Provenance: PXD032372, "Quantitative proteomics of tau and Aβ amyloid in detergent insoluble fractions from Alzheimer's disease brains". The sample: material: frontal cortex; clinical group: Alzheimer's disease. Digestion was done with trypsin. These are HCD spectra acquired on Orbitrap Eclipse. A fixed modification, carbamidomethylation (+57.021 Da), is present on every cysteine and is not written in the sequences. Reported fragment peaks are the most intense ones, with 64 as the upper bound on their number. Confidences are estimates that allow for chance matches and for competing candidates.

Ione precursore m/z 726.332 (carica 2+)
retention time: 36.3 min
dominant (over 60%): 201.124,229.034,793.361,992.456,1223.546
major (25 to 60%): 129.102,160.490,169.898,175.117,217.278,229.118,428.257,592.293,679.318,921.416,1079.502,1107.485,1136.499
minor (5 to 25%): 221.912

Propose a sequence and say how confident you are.
DLSGSAQNSGCLSR
How sure: 0.99

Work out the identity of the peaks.
* 175.12 = y1+
* 592.29 = y5+
* 679.32 = y6+
* 793.36 = y7+
* 921.42 = y8+
* 992.46 = y9+
* 1079.50 = y10+
* 1136.50 = y11+
* 1223.55 = y12+
* 229.12 = b2+
* 201.12 = a2+